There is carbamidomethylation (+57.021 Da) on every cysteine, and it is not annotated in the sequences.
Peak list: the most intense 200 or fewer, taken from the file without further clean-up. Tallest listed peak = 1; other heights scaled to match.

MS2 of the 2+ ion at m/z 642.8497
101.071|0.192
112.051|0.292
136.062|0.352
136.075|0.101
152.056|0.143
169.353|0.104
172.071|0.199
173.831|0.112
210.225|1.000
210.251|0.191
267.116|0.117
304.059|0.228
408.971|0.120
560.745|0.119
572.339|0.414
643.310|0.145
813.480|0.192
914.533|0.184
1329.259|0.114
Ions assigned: y5 = 572.339 | y8 +AGL = 813.480 | y9 +T = 914.533 | b2 +GN = 172.071 | Q immonium = 101.071
Sequence: GNAQTAGLPVQTK
Reliability: 0.90
Calculated monoisotopic mass: 1283.6834 Da
Cleavages seen: 4 of 12
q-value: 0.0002
Taxon: Toxoplasma gondii
Measured neutral mass: 1283.685 Da
Residues the ladder does not order: G1-N2, A3-Q4, A6-L8, P9-K13

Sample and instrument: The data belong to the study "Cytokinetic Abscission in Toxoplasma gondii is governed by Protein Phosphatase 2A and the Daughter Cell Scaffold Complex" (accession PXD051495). Sample from Toxoplasma gondii. Proteins were cut into peptides with trypsin. The instrument used was Q Exactive HF.